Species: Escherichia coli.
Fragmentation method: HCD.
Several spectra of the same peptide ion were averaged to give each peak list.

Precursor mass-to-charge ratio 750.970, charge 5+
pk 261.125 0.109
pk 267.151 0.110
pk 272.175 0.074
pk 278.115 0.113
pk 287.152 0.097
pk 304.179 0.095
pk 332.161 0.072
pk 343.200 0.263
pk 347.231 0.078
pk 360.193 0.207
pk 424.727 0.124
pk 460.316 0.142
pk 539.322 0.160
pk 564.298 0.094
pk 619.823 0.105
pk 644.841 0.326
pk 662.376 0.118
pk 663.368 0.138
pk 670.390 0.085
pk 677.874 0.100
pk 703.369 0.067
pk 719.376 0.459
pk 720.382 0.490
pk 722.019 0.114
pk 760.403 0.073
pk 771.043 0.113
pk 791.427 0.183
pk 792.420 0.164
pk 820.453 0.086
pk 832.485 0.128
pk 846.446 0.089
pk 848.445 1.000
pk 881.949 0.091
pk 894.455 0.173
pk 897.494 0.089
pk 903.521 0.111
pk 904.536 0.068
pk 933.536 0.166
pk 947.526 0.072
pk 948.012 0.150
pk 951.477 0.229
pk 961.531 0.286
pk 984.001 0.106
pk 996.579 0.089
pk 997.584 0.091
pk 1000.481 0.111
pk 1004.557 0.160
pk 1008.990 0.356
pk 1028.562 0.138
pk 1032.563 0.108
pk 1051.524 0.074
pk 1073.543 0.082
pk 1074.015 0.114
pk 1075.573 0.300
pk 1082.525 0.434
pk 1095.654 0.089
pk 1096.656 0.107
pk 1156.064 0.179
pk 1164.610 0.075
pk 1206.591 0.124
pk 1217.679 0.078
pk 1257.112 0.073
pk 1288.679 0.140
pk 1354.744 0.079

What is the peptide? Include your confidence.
{"FRPYVGAGINYTTFFDNGFNDHGKEAGLSDLSLK": "99%"}

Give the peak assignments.
347.231: y3, 460.316: y4, 662.376: y6, 832.485: y8, 903.521: y9, 1032.563: y10, 1217.679: y12, 1354.744: y13, 677.874: y13^2, 894.455: y17^2, 951.477: y18^2, 1008.990: y19^2, 1082.525: y20^2, 722.019: y20^3, 1156.064: y21^2, 771.043: y21^3, 1206.591: y22^2, 1257.112: y23^2, 304.179: b2, 564.298: b4, 663.368: b5, 720.382: b6, 791.427: b7, 848.445: b8, 424.727: b8^2, 961.531: b9, 1075.573: b10, 619.823: b11^2, 1000.481: y19-NH3^2, 1074.015: y20-NH3^2, 287.152: b2-NH3, 820.453: a8, 933.536: a9, 261.125: PY internal, 278.115: NY internal, 360.193: PYV internal, 792.420: b7 isotope, 904.536: y9 isotope

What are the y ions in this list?
y3, y4, y6, y8, y9, y10, y12, y13, y17, y18, y19, y20, y21, y22 and y23.